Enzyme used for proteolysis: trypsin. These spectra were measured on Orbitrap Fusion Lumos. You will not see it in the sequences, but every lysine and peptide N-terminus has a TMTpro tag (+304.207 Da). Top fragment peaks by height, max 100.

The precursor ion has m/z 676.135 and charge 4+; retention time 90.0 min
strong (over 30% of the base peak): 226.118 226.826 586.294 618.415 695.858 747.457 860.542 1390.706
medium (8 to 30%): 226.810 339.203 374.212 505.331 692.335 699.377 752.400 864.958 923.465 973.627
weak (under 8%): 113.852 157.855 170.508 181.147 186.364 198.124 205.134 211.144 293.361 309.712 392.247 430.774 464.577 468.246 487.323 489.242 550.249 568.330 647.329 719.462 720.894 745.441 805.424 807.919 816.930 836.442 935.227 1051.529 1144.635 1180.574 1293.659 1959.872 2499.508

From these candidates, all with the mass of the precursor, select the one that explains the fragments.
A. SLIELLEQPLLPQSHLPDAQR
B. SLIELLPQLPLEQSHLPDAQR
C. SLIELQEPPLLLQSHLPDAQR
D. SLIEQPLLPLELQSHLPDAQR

B
A count of matched b and y ions gives 14 for A, 20 for B, 12 for C and 14 for D.

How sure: 0.99
Annotation: internal PQ-CO (198.124); internal LP (211.144); internal PQ (226.118); internal LPQ (339.203); y3 (374.212); b1 (392.247); internal PLEQ (468.246); b2-H2O (487.323); y4 (489.242); b2 (505.331); y5 (586.294); b3 (618.415); y11^2 (647.329); internal PLEQSH (692.335); y12^2 (695.858); y6 (699.377); a4 (719.462); b4 (747.457); y13^2 (752.400); y14-NH3^2 (807.919); y7 (836.442); b5 (860.542); y15^2 (864.958); y8 (923.465); b6 (973.627); y9 (1051.529); y10 (1180.574); y11 (1293.659); y12 (1390.706)